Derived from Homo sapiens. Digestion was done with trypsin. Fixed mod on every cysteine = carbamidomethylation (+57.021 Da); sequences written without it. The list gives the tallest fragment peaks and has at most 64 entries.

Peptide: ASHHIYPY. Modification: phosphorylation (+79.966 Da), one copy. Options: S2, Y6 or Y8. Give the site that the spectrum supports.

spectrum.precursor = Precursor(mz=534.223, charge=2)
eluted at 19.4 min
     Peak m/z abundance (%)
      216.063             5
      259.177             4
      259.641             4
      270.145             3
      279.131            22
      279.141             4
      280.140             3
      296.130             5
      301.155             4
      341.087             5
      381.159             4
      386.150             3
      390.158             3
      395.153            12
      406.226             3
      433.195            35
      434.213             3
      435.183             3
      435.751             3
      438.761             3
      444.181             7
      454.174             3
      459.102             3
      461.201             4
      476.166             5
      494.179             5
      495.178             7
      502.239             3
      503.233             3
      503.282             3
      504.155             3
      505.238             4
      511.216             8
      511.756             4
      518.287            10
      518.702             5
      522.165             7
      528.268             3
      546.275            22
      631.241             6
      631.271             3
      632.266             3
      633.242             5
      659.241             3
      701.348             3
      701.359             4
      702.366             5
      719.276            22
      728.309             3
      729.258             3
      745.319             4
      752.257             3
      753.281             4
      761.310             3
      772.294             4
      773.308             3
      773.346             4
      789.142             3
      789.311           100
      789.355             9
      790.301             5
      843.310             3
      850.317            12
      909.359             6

The ion evidence from y2 at 279.131, b6^2 at 395.153 and b6 at 789.311 matches a modified Y6 and not a modification on Y8. A modification at Y6 accounts for b4 at 433.195, y3 at 522.165 and b5 at 546.275, whereas one at S2 does not. The modification lies on Y6, hence ASHHIY[Phospho]PY.

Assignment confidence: strong
Fragment assignments:
m/z 789.311: b6
m/z 433.195: b4
m/z 279.131: y2
m/z 546.275: b5
m/z 395.153: b6^2
m/z 522.165: y3
m/z 909.359: y6
m/z 341.087: int Y[Phospho]P
m/z 296.130: b3
m/z 494.179: int HIY[Phospho]
m/z 772.294: y5
m/z 386.150: b6-18^2
m/z 528.268: b5-18
m/z 761.310: a6
m/z 454.174: int IY[Phospho]P